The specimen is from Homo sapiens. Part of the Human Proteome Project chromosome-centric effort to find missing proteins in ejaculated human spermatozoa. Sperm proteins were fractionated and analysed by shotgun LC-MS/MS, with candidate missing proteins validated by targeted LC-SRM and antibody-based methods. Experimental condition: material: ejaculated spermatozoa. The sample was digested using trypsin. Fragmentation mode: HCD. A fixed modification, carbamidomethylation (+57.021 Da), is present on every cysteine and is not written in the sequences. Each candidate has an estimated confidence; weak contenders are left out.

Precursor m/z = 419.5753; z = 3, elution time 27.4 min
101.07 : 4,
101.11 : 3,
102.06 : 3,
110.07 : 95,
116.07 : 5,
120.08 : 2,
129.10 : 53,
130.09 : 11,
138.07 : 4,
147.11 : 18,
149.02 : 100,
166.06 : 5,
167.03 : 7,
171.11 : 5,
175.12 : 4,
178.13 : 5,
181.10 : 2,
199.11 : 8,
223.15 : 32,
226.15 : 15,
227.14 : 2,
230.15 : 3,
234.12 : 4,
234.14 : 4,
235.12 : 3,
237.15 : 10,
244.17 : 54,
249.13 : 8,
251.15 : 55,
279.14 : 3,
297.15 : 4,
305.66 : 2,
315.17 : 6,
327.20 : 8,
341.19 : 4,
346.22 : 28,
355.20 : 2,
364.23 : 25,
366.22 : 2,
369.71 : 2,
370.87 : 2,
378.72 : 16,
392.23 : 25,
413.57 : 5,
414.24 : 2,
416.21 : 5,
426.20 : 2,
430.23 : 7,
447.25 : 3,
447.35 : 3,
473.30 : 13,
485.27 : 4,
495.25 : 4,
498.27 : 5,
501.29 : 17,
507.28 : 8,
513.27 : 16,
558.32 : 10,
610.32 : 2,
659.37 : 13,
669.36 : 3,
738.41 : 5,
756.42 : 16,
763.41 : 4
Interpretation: HLLHPTKGEPK (0.99)
Molecular formula: C57H93N17O15 | Calculated mass: 1255.7037 Da | Mass error: +0.3 ppm | Matched intensity: 73% | Backbone bonds with an ion: 8 of 10 | From protein: Outer dynein arm-docking complex subunit 4 (ODAD4, Q96NG3) | Location: 166-176 | Residues whose order the peaks leave open: H1-L2, G8-E9
Peak annotations: 147.11 is y1+, 244.17 is y2+, 430.23 is y4+, 558.32 is y5+, 659.37 is y6+, 756.42 is y7+, 378.72 is y7++, 447.25 is y8++, 251.15 is b2+, 364.23 is b3+, 501.29 is b4+, 414.24 is b7++, 507.28 is b9++, 129.10 is y1-H2O+, 130.09 is y1-NH3+, 226.15 is y2-H2O+, 227.14 is y2-NH3+, 355.20 is y3-H2O+, 738.41 is y7-H2O+, 369.71 is y7-H2O++, 346.22 is b3-H2O+, 341.19 is b6-H2O++, 498.27 is b9-H2O++, 223.15 is a2+, 473.30 is a4+, 413.57 is precursor-H2O+++, 171.11 is internal-PT-CO, 181.10 is internal-PT-H2O, 199.11 is internal-PT, 230.15 is internal-TK, 235.12 is internal-HP, 297.15 is internal-KGE-H2O, 315.17 is internal-KGE, 327.20 is internal-PTK, 416.21 is internal-TKGE, 513.27 is internal-PTKGE, 610.32 is internal-PTKGEP, 101.11 is immonium K, 102.06 is immonium E, 110.07 is immonium H